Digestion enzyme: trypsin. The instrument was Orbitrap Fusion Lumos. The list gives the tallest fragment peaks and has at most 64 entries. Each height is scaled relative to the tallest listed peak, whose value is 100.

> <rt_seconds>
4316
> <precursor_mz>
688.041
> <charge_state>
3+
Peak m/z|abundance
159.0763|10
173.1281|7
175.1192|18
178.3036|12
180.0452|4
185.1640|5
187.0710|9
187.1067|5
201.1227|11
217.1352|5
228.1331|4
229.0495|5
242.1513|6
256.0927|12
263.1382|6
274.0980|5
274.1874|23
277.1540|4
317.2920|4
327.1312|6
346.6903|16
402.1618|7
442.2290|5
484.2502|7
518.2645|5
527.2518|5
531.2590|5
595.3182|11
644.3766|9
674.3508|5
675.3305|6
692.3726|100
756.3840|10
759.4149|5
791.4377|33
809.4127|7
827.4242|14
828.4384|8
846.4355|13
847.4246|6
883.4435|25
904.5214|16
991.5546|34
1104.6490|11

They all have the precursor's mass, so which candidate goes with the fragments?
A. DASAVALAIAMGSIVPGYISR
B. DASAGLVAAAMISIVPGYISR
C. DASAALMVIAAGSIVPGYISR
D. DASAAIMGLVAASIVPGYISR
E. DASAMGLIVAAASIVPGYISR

B = DASAGLVAAAMISIVPGYISR. Matched b and y ion counts: 9 for A, 13 for B, 9 for C, 9 for D and 9 for E.

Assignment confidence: 99%
Assigned peaks: a2 at 159.08, IS-28 internal at 173.13, y1 at 175.12, b2 at 187.07, IS internal at 201.12, AGL internal at 242.15, b3-18 at 256.09, b3 at 274.10, YI internal at 277.15, b4-18 at 327.13, y6^2+ at 346.69, b5 at 402.16, y5 at 595.32, y6-18 at 674.35, y6 at 692.37, b9 at 756.38, y7 at 791.44, b10-18 at 809.41, b10 at 827.42, y8 at 904.52, y9 at 991.55, y10 at 1104.65